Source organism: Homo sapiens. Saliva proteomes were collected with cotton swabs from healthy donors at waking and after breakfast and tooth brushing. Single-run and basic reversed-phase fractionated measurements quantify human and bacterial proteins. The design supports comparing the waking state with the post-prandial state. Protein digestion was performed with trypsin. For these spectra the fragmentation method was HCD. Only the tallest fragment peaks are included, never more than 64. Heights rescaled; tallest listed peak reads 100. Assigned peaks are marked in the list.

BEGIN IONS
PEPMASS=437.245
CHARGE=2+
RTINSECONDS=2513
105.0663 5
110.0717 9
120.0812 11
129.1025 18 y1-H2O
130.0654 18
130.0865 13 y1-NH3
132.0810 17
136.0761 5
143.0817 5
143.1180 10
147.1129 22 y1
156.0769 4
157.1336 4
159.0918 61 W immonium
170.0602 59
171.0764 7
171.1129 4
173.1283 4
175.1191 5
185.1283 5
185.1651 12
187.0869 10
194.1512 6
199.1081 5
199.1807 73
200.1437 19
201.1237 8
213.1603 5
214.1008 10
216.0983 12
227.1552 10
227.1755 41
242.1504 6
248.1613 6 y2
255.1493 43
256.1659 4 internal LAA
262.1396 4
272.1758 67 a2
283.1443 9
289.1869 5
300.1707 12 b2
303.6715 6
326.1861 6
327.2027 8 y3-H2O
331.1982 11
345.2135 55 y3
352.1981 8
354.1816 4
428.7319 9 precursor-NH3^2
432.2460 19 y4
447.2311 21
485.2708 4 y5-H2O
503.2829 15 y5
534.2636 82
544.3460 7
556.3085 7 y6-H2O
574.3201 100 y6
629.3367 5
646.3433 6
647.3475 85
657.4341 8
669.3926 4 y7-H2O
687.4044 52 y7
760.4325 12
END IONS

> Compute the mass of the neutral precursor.
872.475 Da, calculated as (m/z − 1.00728) × 2.

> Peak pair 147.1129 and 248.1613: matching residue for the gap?
A residue mass of 101.0477, that of threonine (T), matches the observed gap of 101.0484.

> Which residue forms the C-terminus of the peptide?
K = lysine.

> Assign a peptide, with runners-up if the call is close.
1. WLAASPTK: 99%

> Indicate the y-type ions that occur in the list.
y1, y2, y3, y4, y5, y6 and y7.

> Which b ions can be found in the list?
b2.